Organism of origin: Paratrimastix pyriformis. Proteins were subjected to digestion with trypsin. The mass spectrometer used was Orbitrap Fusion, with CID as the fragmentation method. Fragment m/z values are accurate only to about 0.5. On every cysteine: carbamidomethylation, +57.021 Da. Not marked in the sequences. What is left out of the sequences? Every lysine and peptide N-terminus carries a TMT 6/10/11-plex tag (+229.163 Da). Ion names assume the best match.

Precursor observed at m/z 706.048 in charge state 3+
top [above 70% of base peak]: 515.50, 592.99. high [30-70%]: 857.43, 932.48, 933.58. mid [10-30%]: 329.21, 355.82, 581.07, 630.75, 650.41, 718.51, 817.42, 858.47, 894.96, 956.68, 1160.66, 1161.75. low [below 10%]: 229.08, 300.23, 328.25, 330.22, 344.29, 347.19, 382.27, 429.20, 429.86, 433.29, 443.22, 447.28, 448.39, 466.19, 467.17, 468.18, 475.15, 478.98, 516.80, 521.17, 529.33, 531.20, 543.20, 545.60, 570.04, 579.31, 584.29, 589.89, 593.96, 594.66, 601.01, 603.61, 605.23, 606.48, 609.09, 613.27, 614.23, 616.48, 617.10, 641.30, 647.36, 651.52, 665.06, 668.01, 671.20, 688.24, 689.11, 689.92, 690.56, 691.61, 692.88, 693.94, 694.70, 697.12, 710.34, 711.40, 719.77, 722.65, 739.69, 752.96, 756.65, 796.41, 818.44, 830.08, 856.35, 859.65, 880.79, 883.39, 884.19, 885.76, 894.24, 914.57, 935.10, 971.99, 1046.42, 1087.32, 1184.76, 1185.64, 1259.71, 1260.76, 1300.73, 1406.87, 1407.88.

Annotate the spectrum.
329.21 (y3), 355.82 (y6(2+)), 429.20 (y7(2+)), 466.19 (y4), 478.98 (y8(2+)), 515.50 (b7(2+)), 581.07 (b8(2+)), 592.99 (y10(2+)), 605.23 (b3), 613.27 (y5), 614.23 (y5 iso1), 630.75 (b9(2+)), 650.41 (y11(2+)), 710.34 (y6), 718.51 (b4), 756.65 (y13(2+)), 817.42 (b5), 818.44 (b5 iso1), 857.43 (y7), 858.47 (y7 iso1), 894.96 (b13(2+)), 932.48 (b6), 933.58 (b6 iso1), 956.68 (y8), 1160.66 (b8), 1161.75 (b8 iso1), 1184.76 (y10), 1185.64 (y10 iso1), 1259.71 (b9), 1406.87 (b10), 1407.88 (b10 iso1)

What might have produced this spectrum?
LFDLVDPMVFPFHPGR (confidence 0.99)